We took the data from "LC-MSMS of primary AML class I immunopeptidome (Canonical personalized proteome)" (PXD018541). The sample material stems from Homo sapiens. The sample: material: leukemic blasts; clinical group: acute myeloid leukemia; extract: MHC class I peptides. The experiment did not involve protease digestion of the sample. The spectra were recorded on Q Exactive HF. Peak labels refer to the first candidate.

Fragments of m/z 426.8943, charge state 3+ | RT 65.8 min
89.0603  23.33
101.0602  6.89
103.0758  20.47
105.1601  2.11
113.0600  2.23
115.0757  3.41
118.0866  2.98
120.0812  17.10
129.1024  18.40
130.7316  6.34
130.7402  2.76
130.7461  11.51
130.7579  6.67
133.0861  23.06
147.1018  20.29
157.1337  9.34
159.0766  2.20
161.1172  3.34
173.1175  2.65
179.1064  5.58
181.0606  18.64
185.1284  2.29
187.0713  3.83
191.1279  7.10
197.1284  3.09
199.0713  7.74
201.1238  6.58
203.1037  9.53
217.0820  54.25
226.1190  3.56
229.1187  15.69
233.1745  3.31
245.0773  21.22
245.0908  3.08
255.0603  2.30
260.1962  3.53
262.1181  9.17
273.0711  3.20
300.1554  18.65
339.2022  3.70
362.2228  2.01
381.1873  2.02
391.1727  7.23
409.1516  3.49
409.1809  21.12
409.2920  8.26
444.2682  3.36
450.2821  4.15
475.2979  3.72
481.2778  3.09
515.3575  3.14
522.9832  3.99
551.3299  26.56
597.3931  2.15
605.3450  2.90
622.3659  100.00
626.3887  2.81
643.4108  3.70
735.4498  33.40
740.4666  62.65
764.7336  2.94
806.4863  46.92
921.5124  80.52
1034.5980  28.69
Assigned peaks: 622.3659: y5; 921.5124: y8; 217.0820: a2; 806.4863: y7; 735.4498: y6; 1034.5980: y9; 551.3299: y4; 245.0773: b2; 300.1554: IDA internal; 120.0812: imm. F; 229.1187: ID internal; 157.1337: AI-CO internal; 201.1238: ID-CO internal; 450.2821: y3; 187.0713: DA internal; 605.3450: y5-NH3; 185.1284: AI internal; 159.0766: DA-CO internal
Rank 1: DEIDAIATKRF (firm, 99%)
PTMs: none | Elemental formula: C56H91N15O19 | Theoretical neutral mass: 1277.6616 Da | Error: -0.4 ppm | Share of listed intensity explained: 56% | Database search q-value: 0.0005 | Source protein: 26S proteasome regulatory subunit 6B (PSMC4, P43686) | Residues: 265-275 | Protein's organism: Homo sapiens